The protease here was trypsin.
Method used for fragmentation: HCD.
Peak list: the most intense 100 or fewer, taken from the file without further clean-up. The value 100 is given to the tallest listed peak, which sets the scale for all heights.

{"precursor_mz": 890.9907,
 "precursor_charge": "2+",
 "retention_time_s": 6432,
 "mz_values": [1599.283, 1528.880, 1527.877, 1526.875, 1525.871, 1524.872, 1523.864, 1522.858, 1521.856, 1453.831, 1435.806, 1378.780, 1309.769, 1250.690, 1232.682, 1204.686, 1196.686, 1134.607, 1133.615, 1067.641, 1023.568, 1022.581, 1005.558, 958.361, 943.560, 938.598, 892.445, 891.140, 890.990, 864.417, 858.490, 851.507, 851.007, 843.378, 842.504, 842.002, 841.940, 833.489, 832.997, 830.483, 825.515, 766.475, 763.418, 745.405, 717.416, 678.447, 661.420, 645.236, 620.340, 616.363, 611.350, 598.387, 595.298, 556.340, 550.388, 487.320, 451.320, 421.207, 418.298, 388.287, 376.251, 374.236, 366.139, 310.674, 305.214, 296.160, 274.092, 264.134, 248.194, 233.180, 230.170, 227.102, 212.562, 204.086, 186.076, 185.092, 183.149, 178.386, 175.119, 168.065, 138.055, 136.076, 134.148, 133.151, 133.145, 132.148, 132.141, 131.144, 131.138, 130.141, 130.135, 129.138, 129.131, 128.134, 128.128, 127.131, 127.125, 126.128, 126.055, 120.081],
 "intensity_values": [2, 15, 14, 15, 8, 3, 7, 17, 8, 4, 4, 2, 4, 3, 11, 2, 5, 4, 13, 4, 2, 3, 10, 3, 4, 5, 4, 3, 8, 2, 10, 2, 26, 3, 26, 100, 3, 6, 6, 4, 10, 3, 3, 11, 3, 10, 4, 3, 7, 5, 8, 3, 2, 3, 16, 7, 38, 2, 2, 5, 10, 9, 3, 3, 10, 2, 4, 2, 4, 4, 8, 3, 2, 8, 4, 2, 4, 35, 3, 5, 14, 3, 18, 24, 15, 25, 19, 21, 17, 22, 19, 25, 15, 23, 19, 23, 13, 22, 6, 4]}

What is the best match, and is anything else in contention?
  (tmtpro)-S(ph)LEELFQVK(tmtpro): 99%

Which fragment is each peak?
mz,ion
120.081,immonium F
126.128,reporter ion
127.125,reporter ion
127.131,reporter ion
128.128,reporter ion
128.134,reporter ion
129.131,reporter ion
129.138,reporter ion
130.135,reporter ion
130.141,reporter ion
131.138,reporter ion
131.144,reporter ion
132.141,reporter ion
132.148,reporter ion
133.145,reporter ion
133.151,reporter ion
134.148,reporter ion
305.214,tag ion
451.320,y1
487.320,b2-H3PO4
550.388,y2
616.363,b3-H3PO4
661.420,y3-NH3
678.447,y3
745.405,b4-H3PO4
825.515,y4
842.002,parent-H3PO4++
842.504,parent-H3PO4++ M+1
843.378,b4
858.490,b5-H3PO4
890.990,parent++
938.598,y5
1005.558,b6-H3PO4
1067.641,y6
1133.615,b7-H3PO4
1134.607,b7-H3PO4 M+1
1196.686,y7
1232.682,b8-H3PO4
1309.769,y8

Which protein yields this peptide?
Cingulin-like protein 1 (Cgnl1, Q6AW69), residues 678 to 686.

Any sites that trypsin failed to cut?
There are none.

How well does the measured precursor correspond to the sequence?
0.0 ppm, based on a calculated m/z of 890.9907.